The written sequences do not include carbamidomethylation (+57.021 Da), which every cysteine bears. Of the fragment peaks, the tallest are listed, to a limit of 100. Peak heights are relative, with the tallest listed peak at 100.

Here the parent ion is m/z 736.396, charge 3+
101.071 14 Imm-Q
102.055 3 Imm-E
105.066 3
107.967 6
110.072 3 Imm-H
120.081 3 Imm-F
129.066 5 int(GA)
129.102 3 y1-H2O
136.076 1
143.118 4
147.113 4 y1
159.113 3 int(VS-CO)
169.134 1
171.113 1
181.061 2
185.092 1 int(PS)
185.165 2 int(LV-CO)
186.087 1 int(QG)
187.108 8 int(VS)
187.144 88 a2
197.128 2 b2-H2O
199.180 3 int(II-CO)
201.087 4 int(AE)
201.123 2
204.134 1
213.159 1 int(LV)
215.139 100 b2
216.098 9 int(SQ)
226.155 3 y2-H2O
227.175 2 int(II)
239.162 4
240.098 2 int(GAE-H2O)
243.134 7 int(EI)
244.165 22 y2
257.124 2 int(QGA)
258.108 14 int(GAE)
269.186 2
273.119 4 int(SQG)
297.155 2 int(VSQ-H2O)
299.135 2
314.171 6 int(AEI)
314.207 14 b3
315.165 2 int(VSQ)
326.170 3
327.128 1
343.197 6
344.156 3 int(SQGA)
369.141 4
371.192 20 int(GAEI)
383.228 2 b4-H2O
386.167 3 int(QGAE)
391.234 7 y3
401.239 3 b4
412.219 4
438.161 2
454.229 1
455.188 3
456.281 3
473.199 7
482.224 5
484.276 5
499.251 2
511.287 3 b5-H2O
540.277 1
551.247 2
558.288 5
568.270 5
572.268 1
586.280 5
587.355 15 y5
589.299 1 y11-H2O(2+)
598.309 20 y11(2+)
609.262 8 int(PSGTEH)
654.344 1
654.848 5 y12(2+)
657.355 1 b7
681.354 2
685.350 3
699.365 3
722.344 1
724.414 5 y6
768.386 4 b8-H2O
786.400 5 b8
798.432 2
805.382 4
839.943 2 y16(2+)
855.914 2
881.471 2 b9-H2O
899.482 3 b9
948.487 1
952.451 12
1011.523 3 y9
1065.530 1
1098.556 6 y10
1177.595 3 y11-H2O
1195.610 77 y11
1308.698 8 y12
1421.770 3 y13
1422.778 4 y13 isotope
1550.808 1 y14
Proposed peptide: TLVSQGAEIIPSGTEHPVFPK - 0.99
Modifications: none
Molecular formula: C100H159N25O31
Monoisotopic mass: 2206.1634 Da
Matched intensity: 81%
Cleavages seen: 15 of 20
Measured neutral mass: 2206.166 Da
Stretches of unproven order: T1-L2, G6-A7, G13-E15, P17-V18

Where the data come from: The sample analysed here came from Homo sapiens. Experimental condition: material: cells; method: Q Exactive LC-MS/MS. Acquired with HCD fragmentation.